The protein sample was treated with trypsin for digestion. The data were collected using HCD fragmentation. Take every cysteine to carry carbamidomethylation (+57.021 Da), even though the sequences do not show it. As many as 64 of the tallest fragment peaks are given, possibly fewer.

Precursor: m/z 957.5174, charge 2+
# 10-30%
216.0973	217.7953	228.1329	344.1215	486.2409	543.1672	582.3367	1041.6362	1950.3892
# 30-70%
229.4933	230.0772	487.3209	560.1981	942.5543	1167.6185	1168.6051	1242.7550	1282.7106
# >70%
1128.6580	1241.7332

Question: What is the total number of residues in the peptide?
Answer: The peptide is 17 residues long.

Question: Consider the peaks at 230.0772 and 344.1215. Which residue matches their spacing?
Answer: The spacing of 114.0443 matches asparagine (N), whose residue mass is 114.0429.

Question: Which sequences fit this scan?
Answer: {"NDNTDILSVNDLINLIK": "very high"}

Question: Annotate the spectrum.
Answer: 216.0973 -> internal NT, 228.1329 -> internal IN, 230.0772 -> b2+, 344.1215 -> b3+, 487.3209 -> y4+, 543.1672 -> b5-NH3+, 560.1981 -> b5+, 942.5543 -> y8+, 1041.6362 -> y9+, 1128.6580 -> y10+, 1241.7332 -> y11+

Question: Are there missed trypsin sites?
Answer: Zero missed sites.

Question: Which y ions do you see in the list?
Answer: y4, y8, y9, y10 and y11.

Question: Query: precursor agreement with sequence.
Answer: A theoretical m/z of 957.5126 puts the error at +5.1 ppm.

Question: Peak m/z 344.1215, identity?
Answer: At m/z 344.1215 the ion is b3+, which denotes the first 3 residues (NDN), charge 1+.